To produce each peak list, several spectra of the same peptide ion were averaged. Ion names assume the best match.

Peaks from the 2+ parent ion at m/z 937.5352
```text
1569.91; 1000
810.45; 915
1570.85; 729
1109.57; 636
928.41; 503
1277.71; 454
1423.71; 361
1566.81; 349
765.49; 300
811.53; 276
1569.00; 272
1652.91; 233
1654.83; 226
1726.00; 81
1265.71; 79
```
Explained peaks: 765.49 (y4), 810.45 (b5), 1109.57 (b7), 1423.71 (b10), 1277.71 (b9-H2O), 928.41 (p-H2O(2+)), 811.53 (b5 M+1)
Match: (+304.21)-GFSDVIWSVQK(+304.21)
Conf.: highly likely
Molecular formula: C73[13C]14H136N20[15N]2O23
Bond coverage: 3 of 10
Residues the ladder does not order: G1-V5, I6-W7, S8-Q10

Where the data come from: Taxonomy: Arabidopsis thaliana. Fragmentation: CID. Expect fragment mass errors of up to 0.5 m/z.